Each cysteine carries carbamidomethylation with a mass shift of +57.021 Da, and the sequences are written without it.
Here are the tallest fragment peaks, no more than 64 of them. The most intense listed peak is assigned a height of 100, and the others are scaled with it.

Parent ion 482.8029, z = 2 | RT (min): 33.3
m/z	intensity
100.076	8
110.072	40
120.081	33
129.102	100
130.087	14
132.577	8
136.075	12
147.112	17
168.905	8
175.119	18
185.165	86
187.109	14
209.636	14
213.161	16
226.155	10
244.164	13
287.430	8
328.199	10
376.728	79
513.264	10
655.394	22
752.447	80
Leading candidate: VIPPKWPK
Certainty: 0.95
Mods: none; Chemical formula: C49H77N11O9; Calculated monoisotopic mass: 963.5906 Da; Precursor mass error: +0.7 ppm; Cleavages seen: 4 of 7; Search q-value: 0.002; Protein: Sodium-dependent neutral amino acid transporter B(0)AT1 (SLC6A19, Q695T7); Species: Homo sapiens; Residues the ladder does not order: V1-I2, P4-W6
Peak identities: 147.112 y1 | 244.164 y2 | 655.394 y5 | 328.199 y5^2 | 752.447 y6 | 376.728 y6^2 | 213.161 b2 | 129.102 y1-18 | 130.087 y1-17 | 226.155 y2-18 | 185.165 a2

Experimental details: Material from Homo sapiens was analysed. Experimental condition: run type: fraction series; material: kidney cortex biopsy, pooled; fraction: gel slice 09. The peptides result from digestion with trypsin. Instrument of acquisition: Q Exactive HF.